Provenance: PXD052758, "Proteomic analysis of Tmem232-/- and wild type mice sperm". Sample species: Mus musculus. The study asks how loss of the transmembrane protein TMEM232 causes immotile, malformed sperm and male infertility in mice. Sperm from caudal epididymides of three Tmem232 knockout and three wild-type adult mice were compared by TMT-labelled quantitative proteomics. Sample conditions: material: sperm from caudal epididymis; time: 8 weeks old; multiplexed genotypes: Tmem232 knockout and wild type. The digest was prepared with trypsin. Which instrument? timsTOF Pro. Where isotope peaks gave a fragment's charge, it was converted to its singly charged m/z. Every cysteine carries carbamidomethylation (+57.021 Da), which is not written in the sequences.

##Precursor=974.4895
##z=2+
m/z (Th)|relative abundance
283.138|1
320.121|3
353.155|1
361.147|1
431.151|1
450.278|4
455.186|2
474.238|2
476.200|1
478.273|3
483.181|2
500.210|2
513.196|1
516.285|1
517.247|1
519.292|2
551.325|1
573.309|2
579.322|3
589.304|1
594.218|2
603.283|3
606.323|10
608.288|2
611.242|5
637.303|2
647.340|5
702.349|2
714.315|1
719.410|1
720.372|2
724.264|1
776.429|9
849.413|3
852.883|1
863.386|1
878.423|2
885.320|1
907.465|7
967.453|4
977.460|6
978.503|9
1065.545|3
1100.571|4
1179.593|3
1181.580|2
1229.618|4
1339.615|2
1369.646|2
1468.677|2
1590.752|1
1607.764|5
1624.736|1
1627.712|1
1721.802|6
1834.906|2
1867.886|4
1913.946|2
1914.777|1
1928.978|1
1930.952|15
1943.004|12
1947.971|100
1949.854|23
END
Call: LLNHTFNETQIEWFR (75%); alternatively anything else (25%)
Neutral mass: 1946.964 Da
Fragment ions: 637.303 is y4, 1369.646 is y10, 1607.764 is y12, 1721.802 is y13, 1834.906 is y14, 478.273 is b4, 579.322 is b5, 603.283 is y9-NH3++, 1590.752 is y12-NH3, 852.883 is y13-NH3++, 1181.580 is b10-NH3, 647.340 is b11-H2O++, 878.423 is b14-H2O++, 450.278 is a4, 551.325 is a5, 1947.971 is prec